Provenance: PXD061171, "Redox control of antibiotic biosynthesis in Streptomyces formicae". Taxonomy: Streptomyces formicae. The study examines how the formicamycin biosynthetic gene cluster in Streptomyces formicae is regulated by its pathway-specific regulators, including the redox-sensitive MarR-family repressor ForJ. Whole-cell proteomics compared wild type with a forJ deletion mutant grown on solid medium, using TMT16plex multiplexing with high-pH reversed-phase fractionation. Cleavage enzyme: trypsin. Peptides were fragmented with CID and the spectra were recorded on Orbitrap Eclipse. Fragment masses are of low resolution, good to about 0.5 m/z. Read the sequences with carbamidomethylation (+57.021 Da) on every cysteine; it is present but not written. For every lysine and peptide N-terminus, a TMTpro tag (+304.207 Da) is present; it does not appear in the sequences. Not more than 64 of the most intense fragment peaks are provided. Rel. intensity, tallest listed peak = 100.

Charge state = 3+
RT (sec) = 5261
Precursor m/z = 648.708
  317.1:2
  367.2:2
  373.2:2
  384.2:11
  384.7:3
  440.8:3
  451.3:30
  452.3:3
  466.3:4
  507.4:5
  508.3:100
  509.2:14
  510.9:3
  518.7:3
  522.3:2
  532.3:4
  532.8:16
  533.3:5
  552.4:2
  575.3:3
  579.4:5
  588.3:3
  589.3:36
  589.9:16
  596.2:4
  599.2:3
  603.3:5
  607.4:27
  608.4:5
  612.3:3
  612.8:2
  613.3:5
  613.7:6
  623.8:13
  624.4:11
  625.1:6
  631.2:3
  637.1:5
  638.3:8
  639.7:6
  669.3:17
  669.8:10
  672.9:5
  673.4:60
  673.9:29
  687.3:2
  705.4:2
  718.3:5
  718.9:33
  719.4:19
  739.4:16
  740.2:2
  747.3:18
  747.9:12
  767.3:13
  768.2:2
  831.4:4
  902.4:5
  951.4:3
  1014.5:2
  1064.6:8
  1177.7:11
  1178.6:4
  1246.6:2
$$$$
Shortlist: {"YGITPDLLCVGK": "99%"}
Theoretical neutral mass: 1943.1047 Da | Matched intensity: 57% | Backbone bonds with an ion: 8 of 11 | Species: Streptomyces formicae | Stretches of unproven order: Y1-I3, P5-D6
Assignments: y_4^2 at 384.2, y_5^2 at 440.8, y_1 at 451.3, y_1 13C at 452.3, y_2 at 508.3, y_2 13C at 509.2, b_7^2 at 532.8, b_8^2 at 589.3, y_8^2 at 603.3, y_3 at 607.4, y_3 13C at 608.4, b_3 at 638.3, b_9^2 at 669.3, b_10^2 at 718.9, b_4 at 739.4, b_4 13C at 740.2, b_11^2 at 747.3, y_4 at 767.3, y_4 13C at 768.2, b_6 at 951.4, b_7 at 1064.6, b_8 at 1177.7, b_8 13C at 1178.6